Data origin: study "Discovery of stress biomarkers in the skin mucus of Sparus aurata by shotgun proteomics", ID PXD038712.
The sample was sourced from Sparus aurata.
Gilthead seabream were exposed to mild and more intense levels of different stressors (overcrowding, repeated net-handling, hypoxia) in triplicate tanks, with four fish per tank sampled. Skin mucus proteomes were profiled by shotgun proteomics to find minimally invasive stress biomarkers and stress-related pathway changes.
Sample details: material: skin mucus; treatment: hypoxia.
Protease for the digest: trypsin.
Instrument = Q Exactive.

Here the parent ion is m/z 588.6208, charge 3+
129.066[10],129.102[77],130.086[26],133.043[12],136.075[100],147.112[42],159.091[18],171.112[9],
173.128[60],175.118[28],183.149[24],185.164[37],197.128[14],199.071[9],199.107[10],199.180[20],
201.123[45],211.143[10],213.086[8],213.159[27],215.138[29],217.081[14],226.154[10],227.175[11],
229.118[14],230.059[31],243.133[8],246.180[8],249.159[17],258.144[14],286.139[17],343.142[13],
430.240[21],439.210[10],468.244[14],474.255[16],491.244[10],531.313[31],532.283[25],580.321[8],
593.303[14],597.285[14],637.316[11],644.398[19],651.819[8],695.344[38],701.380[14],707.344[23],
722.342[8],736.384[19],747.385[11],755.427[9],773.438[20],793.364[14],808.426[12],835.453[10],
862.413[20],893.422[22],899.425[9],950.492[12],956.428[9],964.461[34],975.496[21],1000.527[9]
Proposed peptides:
1) MHGLPEQYLYGTQAR: 90%
Modified residues: none
Chemical formula: C78H118N22O23S
Precursor error: -3.1 ppm
Bond coverage: 6 of 14
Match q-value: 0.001
Source protein: DNA topoisomerase 2 (TOP2B, A0A671W9N2)
Protein positions: 686-700
Ion assignments:
136.075: Y immonium
695.344: y(6)
175.118: y(1)
532.283: y(5)
793.364: b(7)
808.426: y(7)
439.210: b(4)
956.428: b(8)